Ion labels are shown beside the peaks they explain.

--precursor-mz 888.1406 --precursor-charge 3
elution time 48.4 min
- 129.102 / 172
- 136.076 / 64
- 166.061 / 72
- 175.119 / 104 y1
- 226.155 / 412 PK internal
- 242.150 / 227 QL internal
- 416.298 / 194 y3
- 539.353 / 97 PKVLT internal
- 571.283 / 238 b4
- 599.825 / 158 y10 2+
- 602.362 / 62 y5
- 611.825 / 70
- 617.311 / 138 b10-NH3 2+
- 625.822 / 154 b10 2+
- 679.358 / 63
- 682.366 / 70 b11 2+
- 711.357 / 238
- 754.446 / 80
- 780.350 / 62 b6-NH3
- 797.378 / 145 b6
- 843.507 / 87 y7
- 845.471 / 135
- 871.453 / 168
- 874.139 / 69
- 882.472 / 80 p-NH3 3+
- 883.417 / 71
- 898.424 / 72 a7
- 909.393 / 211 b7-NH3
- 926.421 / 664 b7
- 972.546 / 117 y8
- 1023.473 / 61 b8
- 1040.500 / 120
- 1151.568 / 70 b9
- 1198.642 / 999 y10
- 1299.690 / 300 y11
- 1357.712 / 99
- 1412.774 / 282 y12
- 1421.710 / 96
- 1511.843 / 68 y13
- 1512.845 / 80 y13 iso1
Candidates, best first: {"(carb)-RLEEPEEPKVLTPEEQLADKLR": "firm, 99%"}
Organism: Homo sapiens | Residues whose order the peaks leave open: R1-E4, P5-E6, P13-E14, Q16-L17, A18-D19, K20-L21

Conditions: Taxon: Homo sapiens. Recorded for this sample: clinical group: histologically normal; time: adult; material: natural killer cells; extract: basic reversed-phase peptide fractionation; method: basic reversed-phase fractionation, LTQ Orbitrap Elite; fraction: 24. For digestion, trypsin was used. Fragmentation method: HCD.